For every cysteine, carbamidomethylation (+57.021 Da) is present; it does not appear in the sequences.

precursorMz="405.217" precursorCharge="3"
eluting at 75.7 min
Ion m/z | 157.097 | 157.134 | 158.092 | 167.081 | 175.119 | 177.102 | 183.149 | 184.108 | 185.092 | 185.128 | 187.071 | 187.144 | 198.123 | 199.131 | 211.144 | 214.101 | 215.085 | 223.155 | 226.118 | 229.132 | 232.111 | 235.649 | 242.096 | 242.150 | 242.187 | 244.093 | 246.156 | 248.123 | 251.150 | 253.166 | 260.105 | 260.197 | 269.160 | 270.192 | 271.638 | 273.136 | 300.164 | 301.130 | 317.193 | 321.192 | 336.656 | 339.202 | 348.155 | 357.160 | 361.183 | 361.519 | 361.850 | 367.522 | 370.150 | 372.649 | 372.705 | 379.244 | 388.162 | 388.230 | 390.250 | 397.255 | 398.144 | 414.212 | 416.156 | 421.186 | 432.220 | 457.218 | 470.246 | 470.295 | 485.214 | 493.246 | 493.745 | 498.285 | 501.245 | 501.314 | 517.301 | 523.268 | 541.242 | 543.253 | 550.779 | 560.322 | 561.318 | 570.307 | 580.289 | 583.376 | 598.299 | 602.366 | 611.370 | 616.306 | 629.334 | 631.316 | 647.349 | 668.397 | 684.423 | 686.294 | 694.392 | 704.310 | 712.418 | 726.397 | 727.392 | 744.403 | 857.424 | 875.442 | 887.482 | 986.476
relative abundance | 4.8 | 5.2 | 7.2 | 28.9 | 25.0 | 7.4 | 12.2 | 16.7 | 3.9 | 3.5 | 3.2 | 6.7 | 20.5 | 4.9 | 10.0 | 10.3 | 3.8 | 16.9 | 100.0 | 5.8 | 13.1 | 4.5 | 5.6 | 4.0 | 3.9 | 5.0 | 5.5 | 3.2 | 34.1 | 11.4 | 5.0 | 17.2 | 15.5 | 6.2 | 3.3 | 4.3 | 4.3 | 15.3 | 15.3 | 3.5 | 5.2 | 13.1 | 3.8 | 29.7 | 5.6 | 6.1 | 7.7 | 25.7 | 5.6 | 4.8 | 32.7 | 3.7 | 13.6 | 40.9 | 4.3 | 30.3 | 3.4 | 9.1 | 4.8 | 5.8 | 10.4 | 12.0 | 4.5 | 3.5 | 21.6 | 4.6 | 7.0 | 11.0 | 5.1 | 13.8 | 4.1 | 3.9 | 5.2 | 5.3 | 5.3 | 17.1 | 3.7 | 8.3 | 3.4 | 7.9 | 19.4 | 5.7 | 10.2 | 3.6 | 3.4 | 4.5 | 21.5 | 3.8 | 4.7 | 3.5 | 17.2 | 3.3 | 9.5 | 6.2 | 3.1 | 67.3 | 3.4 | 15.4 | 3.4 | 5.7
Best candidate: LPQMPSYHLK
Certainty: high, 99%
Alternatives: none in contention
PTMs: none
Chemical formula: C56H88N14O14S
Calculated monoisotopic mass: 1212.6325 Da
Matched intensity: 39%
Cleavages seen: 8 of 9
Protein match: AMP nucleosidase (amn, Q5LM19)
Location: 258-267
Precursor neutral mass: 1212.629 Da
Residues whose order the peaks leave open: L9-K10
Fragment assignments:
m/z 260.20: y2
m/z 397.26: y3
m/z 199.13: y3^2
m/z 560.32: y4
m/z 647.35: y5
m/z 744.40: y6
m/z 372.71: y6^2
m/z 875.44: y7
m/z 550.78: y9^2
m/z 367.52: y9^3
m/z 211.14: b2
m/z 339.20: b3
m/z 470.25: b4
m/z 242.19: y2-H2O
m/z 379.24: y3-H2O
m/z 629.33: y5-H2O
m/z 726.40: y6-H2O
m/z 986.48: y8-NH3
m/z 493.25: y8-H2O^2
m/z 493.75: y8-NH3^2
m/z 321.19: b3-H2O
m/z 183.15: a2
m/z 348.16: int. PSY
m/z 357.16: int. PQM
m/z 370.15: int. SYH-H2O
m/z 388.16: int. SYH
m/z 414.21: int. YHL
m/z 485.21: int. PSYH
m/z 501.25: int. SYHL
m/z 541.24: int. PQMPS
m/z 598.30: int. PSYHL
m/z 704.31: int. PQMPSY
Likely interfering peptide: LRPMLTLAAAR (3+), giving y1 175.12, y2 246.16, b2 270.19, y3 317.19, y4 388.23, b4 498.29, y5 501.31, b5 611.37, b6 712.42

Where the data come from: Organisms in this study: Alteromonas macleodii and Ruegeria pomeroyi DSS-3. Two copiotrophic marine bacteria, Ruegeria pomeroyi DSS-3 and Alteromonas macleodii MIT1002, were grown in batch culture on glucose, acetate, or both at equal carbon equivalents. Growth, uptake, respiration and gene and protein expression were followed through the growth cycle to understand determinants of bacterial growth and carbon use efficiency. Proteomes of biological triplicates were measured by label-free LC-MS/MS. Sample details: strain: DSS-3; material: cells; medium: acetate. The digestion used trypsin. Which instrument? Orbitrap Fusion.